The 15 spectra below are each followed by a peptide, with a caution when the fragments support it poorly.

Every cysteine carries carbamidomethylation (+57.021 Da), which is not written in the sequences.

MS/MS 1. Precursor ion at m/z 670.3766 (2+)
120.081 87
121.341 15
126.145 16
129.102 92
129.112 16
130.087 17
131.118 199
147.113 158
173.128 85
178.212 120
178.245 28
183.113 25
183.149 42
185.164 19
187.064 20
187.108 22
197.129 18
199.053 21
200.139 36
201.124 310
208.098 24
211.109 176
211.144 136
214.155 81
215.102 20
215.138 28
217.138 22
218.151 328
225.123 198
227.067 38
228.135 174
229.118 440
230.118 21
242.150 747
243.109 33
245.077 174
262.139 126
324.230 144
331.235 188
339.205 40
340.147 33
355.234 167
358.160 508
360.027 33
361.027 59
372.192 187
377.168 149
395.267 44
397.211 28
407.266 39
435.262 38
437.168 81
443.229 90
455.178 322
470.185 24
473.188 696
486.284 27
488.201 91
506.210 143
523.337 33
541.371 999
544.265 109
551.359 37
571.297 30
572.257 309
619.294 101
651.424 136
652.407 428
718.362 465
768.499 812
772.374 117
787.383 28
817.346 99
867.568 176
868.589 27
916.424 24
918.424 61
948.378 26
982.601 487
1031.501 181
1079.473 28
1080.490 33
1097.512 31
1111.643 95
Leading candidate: (+27.99)-SLEDVVQPIIAK
Certainty: 90%
Close rivals: none
Ions assigned: 129.102 [y1-H2O] | 130.087 [y1-NH3] | 147.113 [y1] | 183.149 [int. PI-CO] | 187.108 [int. DV-CO] | 200.139 [y2-H2O] | 201.124 [a2] | 211.109 [b2-H2O] | 211.144 [int. PI] | 215.102 [int. DV] | 218.151 [y2] | 227.067 [int. ED-H2O] | 228.135 [int. VQ] | 229.118 [b2] | 245.077 [int. ED] | 324.230 [int. PII] | 331.235 [y3] | 339.205 [int. QPI] | 340.147 [b3-H2O] | 358.160 [b3] | 395.267 [int. PIIA] | 455.178 [b4-H2O] | 473.188 [b4] | 541.371 [y5] | 544.265 [a5] | 572.257 [b5] | 652.407 [y6-NH3] | 768.499 [y7] | 867.568 [y8] | 982.601 [y9] | 1111.643 [y10]

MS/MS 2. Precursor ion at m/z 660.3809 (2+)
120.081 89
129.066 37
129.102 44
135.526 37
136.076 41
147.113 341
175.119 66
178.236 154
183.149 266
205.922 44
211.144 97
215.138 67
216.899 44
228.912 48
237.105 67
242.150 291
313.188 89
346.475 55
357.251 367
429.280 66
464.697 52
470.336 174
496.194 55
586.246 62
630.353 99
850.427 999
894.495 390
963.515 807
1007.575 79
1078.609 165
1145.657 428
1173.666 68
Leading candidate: AGLALSTVDLPIK with a sodium ion in place of a proton (+21.982 Da) (unlocalised)
Certainty: 90%
Close rivals: none
Ions assigned: 129.066 [b2] | 129.102 [y1-H2O] | 147.113 [y1] | 183.149 [int. LP-CO] | 211.144 [int. LP] | 242.150 [b3] | 313.188 [b4] | 357.251 [y3] | 470.336 [y4] | 850.427 [b9] | 894.495 [y8] | 963.515 [b10] | 1007.575 [y9] | 1078.609 [y10] | 1145.657 [a12] | 1173.666 [b12]

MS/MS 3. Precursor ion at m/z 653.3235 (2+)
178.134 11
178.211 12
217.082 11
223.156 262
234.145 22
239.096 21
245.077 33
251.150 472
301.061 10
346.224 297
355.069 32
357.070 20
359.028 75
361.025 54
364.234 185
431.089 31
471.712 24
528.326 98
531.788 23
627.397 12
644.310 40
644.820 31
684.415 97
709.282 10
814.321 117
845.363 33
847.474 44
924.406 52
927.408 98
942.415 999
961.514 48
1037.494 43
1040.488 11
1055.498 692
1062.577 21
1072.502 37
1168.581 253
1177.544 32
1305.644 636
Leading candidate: HLIPSSQTGESK, carrying a sodium ion in place of a proton (+21.982 Da) at an undetermined site
Certainty: 40%
Close rivals: none
Ions assigned: 223.156 [a2] | 234.145 [y2] | 251.150 [b2] | 346.224 [b3-H2O] | 364.234 [b3] | 471.712 [y9++] | 845.363 [y8] | 924.406 [y9-H2O] | 942.415 [y9] | 1037.494 [y10-H2O] | 1055.498 [y10] | 1072.502 [b10] | 1168.581 [y11] | 1305.644 [precursor]

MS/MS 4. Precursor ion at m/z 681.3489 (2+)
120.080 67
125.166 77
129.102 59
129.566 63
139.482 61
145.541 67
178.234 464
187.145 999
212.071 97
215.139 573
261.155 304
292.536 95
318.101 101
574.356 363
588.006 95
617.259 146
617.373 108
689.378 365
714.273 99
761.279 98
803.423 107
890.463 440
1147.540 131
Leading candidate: TLEQSNN(+0.98)SLLNK
Certainty: 90%
Close rivals: TLEQSN(+0.98)NSLLNK (5%)
Ions assigned (top candidate): 129.102 [y1-H2O] | 187.145 [a2] | 215.139 [b2] | 261.155 [y2] | 574.356 [y5] | 689.378 [y6] | 803.423 [y7] | 890.463 [y8] | 1147.540 [y10]

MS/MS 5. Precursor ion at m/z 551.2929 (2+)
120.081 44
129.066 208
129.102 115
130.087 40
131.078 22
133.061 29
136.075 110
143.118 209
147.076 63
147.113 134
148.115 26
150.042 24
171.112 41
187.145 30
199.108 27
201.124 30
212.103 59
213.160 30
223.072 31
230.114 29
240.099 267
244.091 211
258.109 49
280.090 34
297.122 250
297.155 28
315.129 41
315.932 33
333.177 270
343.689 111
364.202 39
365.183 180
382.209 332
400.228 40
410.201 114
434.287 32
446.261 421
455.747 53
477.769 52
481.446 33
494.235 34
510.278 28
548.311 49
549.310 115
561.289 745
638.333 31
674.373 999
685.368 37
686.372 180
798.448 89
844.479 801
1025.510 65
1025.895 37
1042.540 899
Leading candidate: EQGILN(+0.98)LGEK
Certainty: 99%
Close rivals: none
Ions assigned: 129.102 [y1-H2O] | 130.087 [y1-NH3] | 143.118 [int. GI-CO] | 147.113 [y1] | 148.115 [y1 isotope] | 171.112 [int. GI] | 230.114 [a2] | 240.099 [b2-H2O] | 258.109 [b2] | 297.122 [b3-H2O] | 315.129 [b3] | 333.177 [y3] | 410.201 [b4-H2O] | 446.261 [y4] | 477.769 [y9-H2O++] | 561.289 [y5] | 674.373 [y6] | 844.479 [y8]

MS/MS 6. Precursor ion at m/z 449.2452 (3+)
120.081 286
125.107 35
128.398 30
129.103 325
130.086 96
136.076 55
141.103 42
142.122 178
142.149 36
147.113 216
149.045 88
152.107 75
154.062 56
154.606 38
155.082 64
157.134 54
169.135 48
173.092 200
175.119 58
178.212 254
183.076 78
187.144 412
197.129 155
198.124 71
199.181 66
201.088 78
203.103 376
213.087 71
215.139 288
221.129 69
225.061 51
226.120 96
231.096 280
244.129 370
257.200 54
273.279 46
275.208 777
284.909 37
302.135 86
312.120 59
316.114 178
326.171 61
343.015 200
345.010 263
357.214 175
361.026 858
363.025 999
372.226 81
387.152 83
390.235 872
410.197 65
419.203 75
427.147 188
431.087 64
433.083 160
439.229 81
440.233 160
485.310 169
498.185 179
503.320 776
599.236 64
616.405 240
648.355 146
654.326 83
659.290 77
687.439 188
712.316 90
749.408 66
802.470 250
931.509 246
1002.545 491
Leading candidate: LTEAEDAIIN(+0.98)KK
Certainty: 99%
Close rivals: none
Ions assigned: 129.103 [y1-H2O] | 130.086 [y1-NH3] | 147.113 [y1] | 187.144 [a2] | 197.129 [b2-H2O] | 215.139 [b2] | 275.208 [y2] | 302.135 [int. TEA] | 316.114 [int. AED] | 326.171 [b3-H2O] | 357.214 [int. IN(+0.98)K] | 372.226 [y3-H2O] | 387.152 [int. AEDA] | 390.235 [y3] | 485.310 [y4-H2O] | 503.320 [y4] | 616.405 [y5] | 659.290 [b6] | 687.439 [y6] | 712.316 [b7-H2O] | 802.470 [y7] | 931.509 [y8] | 1002.545 [y9]

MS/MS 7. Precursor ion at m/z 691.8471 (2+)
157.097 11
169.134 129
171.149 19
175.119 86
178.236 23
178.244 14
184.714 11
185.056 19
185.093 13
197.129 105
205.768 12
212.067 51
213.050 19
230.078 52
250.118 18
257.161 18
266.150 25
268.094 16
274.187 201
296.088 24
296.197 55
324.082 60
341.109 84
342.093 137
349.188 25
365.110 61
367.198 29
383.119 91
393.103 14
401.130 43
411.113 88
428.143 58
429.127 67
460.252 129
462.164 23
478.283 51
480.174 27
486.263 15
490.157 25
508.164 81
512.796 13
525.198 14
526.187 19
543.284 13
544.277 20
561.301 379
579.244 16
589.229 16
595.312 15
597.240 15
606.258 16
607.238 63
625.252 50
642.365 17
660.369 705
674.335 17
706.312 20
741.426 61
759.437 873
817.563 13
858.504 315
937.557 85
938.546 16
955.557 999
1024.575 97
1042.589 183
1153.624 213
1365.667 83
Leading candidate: DNE(-18.01)SPVVVTGEVR
Certainty: 80%
Close rivals: DNES(-18.01)PVVVTGEVR (5%)
Ions assigned (top candidate): 157.097 [int. SP-CO] | 169.134 [int. PV-CO] | 175.119 [y1] | 185.093 [int. SP] | 197.129 [int. PV] | 212.067 [b2-H2O] | 213.050 [b2-NH3] | 230.078 [b2] | 257.161 [y2-NH3] | 274.187 [y2] | 296.197 [int. PVV] | 324.082 [b3-NH3] | 341.109 [b3] | 411.113 [b4-NH3] | 428.143 [b4] | 460.252 [y4] | 478.283 [y9++] | 508.164 [b5-NH3] | 512.796 [y10-H2O++] | 525.198 [b5] | 543.284 [y5-H2O] | 544.277 [y5-NH3] | 561.301 [y5] | 606.258 [b6-H2O] | 607.238 [b6-NH3] | 642.365 [y6-H2O] | 660.369 [y6] | 706.312 [b7-NH3] | 741.426 [y7-H2O] | 759.437 [y7] | 858.504 [y8] | 937.557 [y9-H2O] | 955.557 [y9] | 1024.575 [y10-H2O] | 1042.589 [y10] | 1153.624 [y11]

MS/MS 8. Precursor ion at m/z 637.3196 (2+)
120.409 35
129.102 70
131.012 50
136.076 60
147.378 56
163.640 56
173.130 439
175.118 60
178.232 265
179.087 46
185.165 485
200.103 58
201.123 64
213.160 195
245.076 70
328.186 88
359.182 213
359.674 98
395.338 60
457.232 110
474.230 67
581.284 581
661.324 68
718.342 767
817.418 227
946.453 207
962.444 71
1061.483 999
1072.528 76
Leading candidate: VIDEVHGFW(+15.99)R
Certainty: 70%
Close rivals: none
Ions assigned: 175.118 [y1] | 185.165 [a2] | 213.160 [b2] | 245.076 [int. DE] | 328.186 [b3] | 359.182 [y2-H2O] | 359.674 [y5++] | 457.232 [b4] | 581.284 [y4] | 718.342 [y5] | 817.418 [y6] | 946.453 [y7] | 1061.483 [y8]

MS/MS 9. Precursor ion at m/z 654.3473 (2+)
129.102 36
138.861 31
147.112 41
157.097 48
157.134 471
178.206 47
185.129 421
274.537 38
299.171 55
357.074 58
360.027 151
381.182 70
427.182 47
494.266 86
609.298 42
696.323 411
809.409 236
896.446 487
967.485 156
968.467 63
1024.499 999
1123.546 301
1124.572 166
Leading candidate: AIVGASLSDIM(+31.99)AK
Certainty: 85%
Close rivals: none
Ions assigned: 129.102 [y1-H2O] | 147.112 [y1] | 157.097 [int. VG] | 157.134 [a2] | 185.129 [b2] | 381.182 [y3] | 494.266 [y4] | 609.298 [y5] | 696.323 [y6] | 809.409 [y7] | 896.446 [y8] | 967.485 [y9] | 1024.499 [y10]

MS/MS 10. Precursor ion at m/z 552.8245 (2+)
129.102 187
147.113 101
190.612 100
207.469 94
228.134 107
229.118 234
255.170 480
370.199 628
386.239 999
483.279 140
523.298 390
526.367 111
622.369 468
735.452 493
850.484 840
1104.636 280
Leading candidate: (+27.99)-LLDIVHPAAK
Certainty: 85%
Close rivals: none
Ions assigned: 129.102 [y1-H2O] | 147.113 [y1] | 229.118 [int. LD] | 255.170 [b2] | 370.199 [b3] | 386.239 [y4] | 483.279 [b4] | 523.298 [y5] | 622.369 [y6] | 735.452 [y7] | 850.484 [y8] | 1104.636 [precursor]

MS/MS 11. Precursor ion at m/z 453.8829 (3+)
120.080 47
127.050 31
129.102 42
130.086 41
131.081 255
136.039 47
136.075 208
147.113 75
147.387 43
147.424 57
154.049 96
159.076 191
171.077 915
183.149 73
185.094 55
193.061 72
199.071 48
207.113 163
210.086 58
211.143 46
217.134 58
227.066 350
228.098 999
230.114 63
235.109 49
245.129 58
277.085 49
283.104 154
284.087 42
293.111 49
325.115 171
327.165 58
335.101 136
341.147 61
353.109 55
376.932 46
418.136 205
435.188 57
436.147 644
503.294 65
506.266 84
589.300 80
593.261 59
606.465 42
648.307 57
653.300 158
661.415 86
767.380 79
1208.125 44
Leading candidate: SAAYEALM(+15.99)EMVK via the M+1 peak
Certainty: 85%
Close rivals: none
Ions assigned: 129.102 [y1-H2O] | 130.086 [y1-NH3] | 131.081 [a2] | 136.075 [imm. Y] | 147.113 [y1] | 159.076 [b2] | 230.114 [b3] | 506.266 [y4] | 589.300 [y5-CH4SO] | 593.261 [b6] | 653.300 [y5]

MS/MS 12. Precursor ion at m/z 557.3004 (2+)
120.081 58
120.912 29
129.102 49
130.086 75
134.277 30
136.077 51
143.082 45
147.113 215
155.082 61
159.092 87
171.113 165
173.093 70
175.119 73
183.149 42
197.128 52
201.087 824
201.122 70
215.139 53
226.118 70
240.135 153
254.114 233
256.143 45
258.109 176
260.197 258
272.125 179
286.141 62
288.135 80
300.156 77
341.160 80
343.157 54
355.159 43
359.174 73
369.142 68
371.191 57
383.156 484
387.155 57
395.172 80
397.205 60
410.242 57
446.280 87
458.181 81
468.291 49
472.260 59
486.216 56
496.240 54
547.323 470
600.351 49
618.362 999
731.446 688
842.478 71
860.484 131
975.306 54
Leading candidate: EAAE(-18.01)LATWIK
Certainty: 85%
Close rivals: none
Ions assigned: 129.102 [y1-H2O] | 130.086 [y1-NH3] | 143.082 [int. AA] | 147.113 [y1] | 159.092 [imm. W] | 173.093 [a2] | 201.087 [b2] | 254.114 [b3-H2O] | 260.197 [y2] | 272.125 [b3] | 288.135 [int. TW] | 341.160 [int. ATW-H2O] | 355.159 [a4] | 359.174 [int. ATW] | 383.156 [b4] | 446.280 [y3] | 496.240 [b5] | 547.323 [y4] | 600.351 [y5-H2O] | 618.362 [y5] | 731.446 [y6] | 842.478 [y7]

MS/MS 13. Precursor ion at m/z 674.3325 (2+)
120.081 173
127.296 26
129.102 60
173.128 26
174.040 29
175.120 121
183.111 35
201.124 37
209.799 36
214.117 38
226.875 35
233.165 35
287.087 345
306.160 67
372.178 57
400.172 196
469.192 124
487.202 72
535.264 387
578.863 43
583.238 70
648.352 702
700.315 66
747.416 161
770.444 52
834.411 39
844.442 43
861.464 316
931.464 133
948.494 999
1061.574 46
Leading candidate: (+27.99)-EELSNVLTQMR
Certainty: 90%
Close rivals: none
Ions assigned: 173.128 [int. LS-CO] | 175.120 [y1] | 183.111 [int. LS-H2O] | 201.124 [int. LS] | 214.117 [int. NV] | 287.087 [b2] | 306.160 [y2] | 372.178 [a3] | 400.172 [b3] | 469.192 [b4-H2O] | 487.202 [b4] | 535.264 [y4] | 583.238 [b5-H2O] | 648.352 [y5] | 700.315 [b6] | 747.416 [y6] | 844.442 [y7-NH3] | 861.464 [y7] | 931.464 [y8-NH3] | 948.494 [y8] | 1061.574 [y9]

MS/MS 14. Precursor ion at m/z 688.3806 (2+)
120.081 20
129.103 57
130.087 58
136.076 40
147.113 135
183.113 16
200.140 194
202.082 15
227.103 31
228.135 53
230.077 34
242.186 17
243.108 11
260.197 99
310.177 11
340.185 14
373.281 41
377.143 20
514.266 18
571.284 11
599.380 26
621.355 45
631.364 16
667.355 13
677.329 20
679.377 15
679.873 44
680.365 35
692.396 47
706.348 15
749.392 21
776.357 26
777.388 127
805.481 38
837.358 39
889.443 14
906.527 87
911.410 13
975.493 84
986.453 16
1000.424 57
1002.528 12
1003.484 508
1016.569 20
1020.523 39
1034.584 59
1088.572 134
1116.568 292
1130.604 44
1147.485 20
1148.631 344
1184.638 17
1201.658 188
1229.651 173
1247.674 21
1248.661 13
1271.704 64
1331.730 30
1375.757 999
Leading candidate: NINQTIAPELLK with a sodium ion in place of a proton (+21.982 Da); the site is not settled
Certainty: 90%
Close rivals: none
Ions assigned: 129.103 [y1-H2O] | 130.087 [y1-NH3] | 147.113 [y1] | 200.140 [a2] | 228.135 [b2] | 242.186 [y2-H2O] | 243.108 [int. NQ] | 260.197 [y2] | 373.281 [y3] | 571.284 [b5] | 621.355 [y5] | 631.364 [y11++] | 679.377 [precursor-H2O++] | 679.873 [precursor-NH3++] | 692.396 [y6] | 805.481 [y7] | 906.527 [y8] | 975.493 [a9] | 986.453 [b9-NH3] | 1003.484 [b9] | 1016.569 [y9-H2O] | 1034.584 [y9] | 1088.572 [a10] | 1116.568 [b10] | 1148.631 [y10] | 1201.658 [a11] | 1229.651 [b11] | 1375.757 [precursor]

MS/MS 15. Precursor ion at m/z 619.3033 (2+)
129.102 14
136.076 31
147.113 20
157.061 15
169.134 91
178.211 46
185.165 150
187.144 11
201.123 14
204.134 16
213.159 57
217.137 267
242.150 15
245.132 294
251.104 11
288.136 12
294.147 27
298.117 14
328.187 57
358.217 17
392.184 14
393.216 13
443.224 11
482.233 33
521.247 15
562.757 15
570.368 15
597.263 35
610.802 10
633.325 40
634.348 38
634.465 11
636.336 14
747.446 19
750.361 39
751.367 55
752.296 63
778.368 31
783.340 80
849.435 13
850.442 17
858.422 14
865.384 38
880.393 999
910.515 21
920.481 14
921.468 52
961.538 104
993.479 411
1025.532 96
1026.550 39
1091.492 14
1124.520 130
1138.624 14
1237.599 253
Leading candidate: IMLPWDQQGK plus a sodium ion in place of a proton (+21.982 Da), site not determined
Certainty: 90%
Close rivals: none
Ions assigned: 129.102 [y1-H2O] | 147.113 [y1] | 204.134 [y2] | 217.137 [a2] | 245.132 [b2] | 358.217 [b3] | 443.224 [y4-NH3] | 562.757 [y9++] | 597.263 [y5] | 783.340 [y6] | 880.393 [y7] | 993.479 [y8] | 1091.492 [b9] | 1124.520 [y9] | 1237.599 [precursor]

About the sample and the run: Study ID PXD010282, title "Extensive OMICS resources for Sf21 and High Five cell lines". Species in the dataset: Spodoptera frugiperda and Trichoplusia ni. Proteolysis: trypsin. Charge deconvolution was applied to those fragments whose charge was readable.